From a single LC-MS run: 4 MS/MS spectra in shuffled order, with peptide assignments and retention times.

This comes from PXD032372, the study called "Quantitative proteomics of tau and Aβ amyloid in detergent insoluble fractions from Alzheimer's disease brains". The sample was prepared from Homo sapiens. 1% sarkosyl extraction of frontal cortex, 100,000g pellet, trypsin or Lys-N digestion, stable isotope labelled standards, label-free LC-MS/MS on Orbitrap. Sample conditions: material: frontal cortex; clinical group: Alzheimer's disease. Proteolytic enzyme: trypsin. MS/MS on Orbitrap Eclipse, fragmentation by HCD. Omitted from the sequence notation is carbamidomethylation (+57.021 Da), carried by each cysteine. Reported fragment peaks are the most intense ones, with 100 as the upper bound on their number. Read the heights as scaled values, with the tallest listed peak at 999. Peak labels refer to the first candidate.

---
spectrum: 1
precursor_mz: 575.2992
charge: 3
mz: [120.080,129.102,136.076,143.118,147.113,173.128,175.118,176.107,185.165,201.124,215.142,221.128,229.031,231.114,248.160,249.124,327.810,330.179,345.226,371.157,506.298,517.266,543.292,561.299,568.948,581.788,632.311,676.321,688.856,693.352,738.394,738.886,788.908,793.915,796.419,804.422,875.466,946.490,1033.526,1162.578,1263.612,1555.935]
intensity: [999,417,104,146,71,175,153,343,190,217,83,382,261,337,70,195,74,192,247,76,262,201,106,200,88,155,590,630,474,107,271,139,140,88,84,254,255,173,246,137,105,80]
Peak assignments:
175.12 y1
345.23 y3
561.30 y5
676.32 y6
804.42 y7
875.47 y8
946.49 y9
1033.53 y10
517.27 y10(2+)
1162.58 y11
581.79 y11(2+)
1263.61 y12
632.31 y12(2+)
688.86 y13(2+)
738.39 y14(2+)
788.91 y15(2+)
249.12 b2
543.29 y5-H2O
231.11 b2-H2O
330.18 b3-H2O
221.13 a2
173.13 TV-CO internal
201.12 TV internal
120.08 immonium F
Peptide: FTVLTESAAKN[Deamidated]TDAVR
Confidence in the match: 99%
Runners-up: none
Retention time: 52.7 min

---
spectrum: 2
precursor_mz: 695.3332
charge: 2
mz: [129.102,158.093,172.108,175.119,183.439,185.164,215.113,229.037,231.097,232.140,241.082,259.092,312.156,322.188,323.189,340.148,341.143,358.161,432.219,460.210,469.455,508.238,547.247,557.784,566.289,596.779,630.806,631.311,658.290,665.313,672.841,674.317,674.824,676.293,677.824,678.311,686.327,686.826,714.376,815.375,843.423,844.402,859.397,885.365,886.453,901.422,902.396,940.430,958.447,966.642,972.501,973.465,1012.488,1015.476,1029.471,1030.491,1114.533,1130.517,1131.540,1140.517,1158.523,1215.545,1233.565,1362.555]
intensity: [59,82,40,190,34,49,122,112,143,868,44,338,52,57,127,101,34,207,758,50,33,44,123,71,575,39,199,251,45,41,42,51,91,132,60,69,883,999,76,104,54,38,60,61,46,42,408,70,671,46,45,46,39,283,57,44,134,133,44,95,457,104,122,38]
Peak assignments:
175.12 y1
232.14 y2
432.22 y4
547.25 y5
676.29 y6
460.21 y8(2+)
566.29 y10(2+)
630.81 y11(2+)
259.09 b2
358.16 b3
714.38 b6
843.42 b7
958.45 b8
1029.47 b9
1158.52 b10
1215.55 b11
158.09 y1-NH3
215.11 y2-NH3
902.40 y8-NH3
1015.48 y9-NH3
508.24 y9-NH3(2+)
1114.53 y10-NH3
241.08 b2-H2O
340.15 b3-H2O
940.43 b8-H2O
1140.52 b10-H2O
231.10 a2
686.33 precursor-H2O(2+)
686.83 precursor-NH3(2+)
631.31 y11(2+)+i
Peptide: EEVLSREDAEGR
Confidence in the match: 99%
Runners-up: none
Retention time: 38.6 min

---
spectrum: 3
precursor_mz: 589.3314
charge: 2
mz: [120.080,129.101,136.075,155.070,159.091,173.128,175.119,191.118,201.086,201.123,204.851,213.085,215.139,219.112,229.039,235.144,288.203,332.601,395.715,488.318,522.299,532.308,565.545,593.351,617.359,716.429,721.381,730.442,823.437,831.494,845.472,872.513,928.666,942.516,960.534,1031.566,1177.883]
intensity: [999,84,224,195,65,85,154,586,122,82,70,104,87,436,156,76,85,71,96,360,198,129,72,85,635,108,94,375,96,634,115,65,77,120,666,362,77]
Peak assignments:
175.12 y1
288.20 y2
488.32 y4
617.36 y5
730.44 y6
831.49 y7
219.11 b2
942.52 y8-NH3
191.12 a2
173.13 TV-CO internal
201.12 TV internal
215.14 TI internal
120.08 immonium F
Peptide: FAQTIETVLR
Confidence in the match: 99%
Runners-up: none
Retention time: 74.2 min

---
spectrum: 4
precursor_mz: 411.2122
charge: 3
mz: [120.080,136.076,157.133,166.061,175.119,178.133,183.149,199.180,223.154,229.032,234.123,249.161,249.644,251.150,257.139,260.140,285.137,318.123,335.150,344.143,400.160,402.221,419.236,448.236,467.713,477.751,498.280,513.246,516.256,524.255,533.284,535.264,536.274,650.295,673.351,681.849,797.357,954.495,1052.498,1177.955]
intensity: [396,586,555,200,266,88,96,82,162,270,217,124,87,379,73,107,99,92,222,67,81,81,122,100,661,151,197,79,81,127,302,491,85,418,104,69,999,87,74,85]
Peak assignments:
175.12 y1
335.15 y2
448.24 y3
535.26 y4
650.30 y5
797.36 y6
467.71 y7(2+)
524.26 y8(2+)
318.12 y2-NH3
157.13 a2
223.15 LH-CO internal
251.15 LH internal
257.14 HF-CO internal
285.14 HF internal
400.16 HFN[Deamidated] internal
513.25 LHFN[Deamidated] internal
120.08 immonium F
Peptide: ALLHFN[Deamidated]SICR
Confidence in the match: 99%
Runners-up: none
Retention time: 60.3 min